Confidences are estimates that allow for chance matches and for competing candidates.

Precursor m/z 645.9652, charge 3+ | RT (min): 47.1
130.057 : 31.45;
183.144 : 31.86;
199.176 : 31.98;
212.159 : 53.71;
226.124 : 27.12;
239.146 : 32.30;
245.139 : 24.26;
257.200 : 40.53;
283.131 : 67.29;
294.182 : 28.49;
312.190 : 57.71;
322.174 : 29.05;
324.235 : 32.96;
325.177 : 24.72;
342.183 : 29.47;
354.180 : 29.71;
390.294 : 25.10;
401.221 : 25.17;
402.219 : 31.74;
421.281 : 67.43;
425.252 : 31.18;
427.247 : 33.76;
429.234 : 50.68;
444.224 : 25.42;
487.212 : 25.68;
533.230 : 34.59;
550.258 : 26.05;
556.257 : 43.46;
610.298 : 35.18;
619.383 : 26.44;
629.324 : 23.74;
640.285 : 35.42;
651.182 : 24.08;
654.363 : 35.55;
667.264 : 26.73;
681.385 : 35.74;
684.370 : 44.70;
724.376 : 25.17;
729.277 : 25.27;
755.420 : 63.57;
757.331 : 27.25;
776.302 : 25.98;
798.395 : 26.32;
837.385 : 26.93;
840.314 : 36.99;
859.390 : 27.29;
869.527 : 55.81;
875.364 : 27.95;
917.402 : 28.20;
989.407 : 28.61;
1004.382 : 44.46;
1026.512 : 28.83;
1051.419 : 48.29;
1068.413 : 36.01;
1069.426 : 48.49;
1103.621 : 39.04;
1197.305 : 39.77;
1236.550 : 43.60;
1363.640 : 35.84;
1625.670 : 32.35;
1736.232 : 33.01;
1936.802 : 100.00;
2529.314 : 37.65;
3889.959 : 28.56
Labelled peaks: 556.26 [y4], 640.29 [b12 2+]
Likeliest peptide: TPTGYHAPMEPPTSRM[Oxidation]F (prob. 50%); else HRQSKSSGGSSSGTITDED (prob. 15%); else TPTGYHAPM[Oxidation]EPPTSRMF (prob. 10%); else another sequence or form (prob. 25%)
Neutral mass: 1934.874 Da

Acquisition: This sample is of Homo sapiens origin. Recorded for this sample: run type: fraction series; strain: IHW09043; material: HLA-homozygous B lymphoblastoid cells; medium: RPMI with 15% fetal bovine serum and sodium pyruvate; extract: HLA-DQ-bound peptides (SPVL3 antibody affinity eluate); fraction: RP-HPLC fraction 26. No digest: the peptides were measured without adding a protease. The instrument in this experiment was TripleTOF 5600.